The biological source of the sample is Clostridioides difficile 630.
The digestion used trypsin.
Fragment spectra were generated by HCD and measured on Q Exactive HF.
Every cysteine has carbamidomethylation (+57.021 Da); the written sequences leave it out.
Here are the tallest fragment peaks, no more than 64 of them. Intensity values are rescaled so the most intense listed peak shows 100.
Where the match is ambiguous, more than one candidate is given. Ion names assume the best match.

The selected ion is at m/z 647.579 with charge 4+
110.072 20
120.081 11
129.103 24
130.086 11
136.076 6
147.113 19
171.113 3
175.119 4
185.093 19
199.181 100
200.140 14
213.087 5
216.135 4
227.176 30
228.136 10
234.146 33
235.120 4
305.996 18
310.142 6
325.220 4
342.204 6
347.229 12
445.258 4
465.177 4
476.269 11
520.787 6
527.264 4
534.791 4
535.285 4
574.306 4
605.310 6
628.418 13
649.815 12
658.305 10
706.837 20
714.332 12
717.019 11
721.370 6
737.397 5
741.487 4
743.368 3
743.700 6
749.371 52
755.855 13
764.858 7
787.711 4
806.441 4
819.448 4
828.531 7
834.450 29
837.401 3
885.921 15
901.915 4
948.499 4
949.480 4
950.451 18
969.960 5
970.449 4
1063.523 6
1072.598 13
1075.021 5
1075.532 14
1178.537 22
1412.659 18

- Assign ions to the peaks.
  y1 +K = 147.113 | y2 +S = 234.146 | y3 +L = 347.229 | y4 +E = 476.269 | y5 +E = 605.310 | y7 +TI = 819.448 | y8 +E = 948.499 | y9 +D = 1063.523 | y10 +D = 1178.537 | y11^2 +H = 658.305 | y12 +P = 1412.659 | y12^2 = 706.837 | y16^2 = 969.960 | y18^2 +PL = 1075.021 | y18^3 = 717.019 | y19^3 +P = 749.371 | y20^3 +D = 787.711 | b2 +LL = 227.176 | b3 +D = 342.204 | y1-18 = 129.103 | y1-17 = 130.086 | y2-18 = 216.135 | a2 = 199.181 | internal DP-28 = 185.093 | internal DP = 213.087 | internal PH = 235.120 | internal DPP = 310.142 | internal PPLH = 445.258 | internal PHDD = 465.177 | internal LHEF = 527.264 | internal PPLHEF = 721.370 | internal PLHEFL = 737.397 | immonium H = 110.072 | immonium F = 120.081

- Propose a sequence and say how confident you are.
  LLDPPLHEFLPHDDETIEELSK (99%)

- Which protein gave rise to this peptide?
  Pyruvate, phosphate dikinase (ppdK, Q181Z4), residues 619 to 640.

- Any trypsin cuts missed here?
  The peptide contains none.